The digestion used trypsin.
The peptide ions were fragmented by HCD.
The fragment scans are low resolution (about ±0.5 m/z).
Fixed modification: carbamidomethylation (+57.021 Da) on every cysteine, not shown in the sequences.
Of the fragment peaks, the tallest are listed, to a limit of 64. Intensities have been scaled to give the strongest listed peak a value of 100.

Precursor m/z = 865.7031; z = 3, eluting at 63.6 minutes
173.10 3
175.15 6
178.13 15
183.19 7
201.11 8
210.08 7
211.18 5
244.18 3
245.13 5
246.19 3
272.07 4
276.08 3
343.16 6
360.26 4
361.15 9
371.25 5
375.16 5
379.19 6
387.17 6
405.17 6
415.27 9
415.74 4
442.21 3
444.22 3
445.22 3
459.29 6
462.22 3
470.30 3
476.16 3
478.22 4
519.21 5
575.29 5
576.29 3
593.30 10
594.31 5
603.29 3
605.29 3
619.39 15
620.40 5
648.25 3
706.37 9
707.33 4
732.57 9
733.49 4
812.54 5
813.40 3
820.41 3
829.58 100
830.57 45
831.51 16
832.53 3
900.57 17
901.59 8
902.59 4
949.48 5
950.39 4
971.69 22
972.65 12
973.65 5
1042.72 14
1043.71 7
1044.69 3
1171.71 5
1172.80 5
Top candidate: MSCVDINECDEAEAAAPLCVNAR, secure
Elemental formula: C102H167N31O40S4; Neutral mass: 2594.087 Da
Interpreted peaks: 175.15 is y1, 360.26 is y3, 361.15 is b3-H2O, 379.19 is b3, 415.27 is y7^2, 459.29 is y4, 478.22 is b4, 575.29 is b5-H2O, 593.30 is b5, 594.31 is b5 isotope, 619.39 is y5, 620.40 is y5 isotope, 706.37 is b6, 707.33 is b6 isotope, 732.57 is y6, 733.49 is y6 isotope, 812.54 is y7-NH3, 813.40 is y7-NH3 isotope, 820.41 is b7, 829.58 is y7, 830.57 is y7 isotope, 900.57 is y8, 901.59 is y8 isotope, 949.48 is b8, 950.39 is b8 isotope, 971.69 is y9, 972.65 is y9 isotope, 1042.72 is y10, 1043.71 is y10 isotope, 1171.71 is y11, 1172.80 is y11 isotope